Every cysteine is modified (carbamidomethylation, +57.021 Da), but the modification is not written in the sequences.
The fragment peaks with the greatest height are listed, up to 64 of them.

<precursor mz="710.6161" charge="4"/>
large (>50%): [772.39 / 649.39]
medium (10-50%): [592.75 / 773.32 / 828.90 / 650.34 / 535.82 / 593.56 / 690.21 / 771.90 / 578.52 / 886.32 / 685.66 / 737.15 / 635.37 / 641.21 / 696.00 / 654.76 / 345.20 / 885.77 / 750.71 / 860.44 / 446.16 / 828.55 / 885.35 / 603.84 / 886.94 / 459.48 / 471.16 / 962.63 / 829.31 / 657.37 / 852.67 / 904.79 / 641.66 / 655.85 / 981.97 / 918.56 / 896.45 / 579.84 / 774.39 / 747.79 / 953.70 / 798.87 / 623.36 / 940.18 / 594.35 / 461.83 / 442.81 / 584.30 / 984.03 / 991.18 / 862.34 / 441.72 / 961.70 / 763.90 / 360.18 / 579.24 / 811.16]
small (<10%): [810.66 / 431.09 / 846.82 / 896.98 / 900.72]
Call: M(ox)LNKPVEELNIITCHLGN(deam)GGSVSAIR
Assignment confidence: tentative, 40%
Alternatives: nothing close
Fragment ions:
y15 2+	772.39
b11 2+	649.39
b10 2+	592.75
y16 2+	828.90
b9 2+	535.82
y17 2+	885.77
y10	918.56
b16 2+	961.70

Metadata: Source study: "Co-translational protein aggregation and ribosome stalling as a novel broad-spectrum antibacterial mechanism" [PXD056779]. The sample comes from Escherichia coli. Experimental condition: material: cells. The digestion used trypsin. The spectra were recorded on LTQ Orbitrap Elite. Fragment tolerance: 0.5 m/z.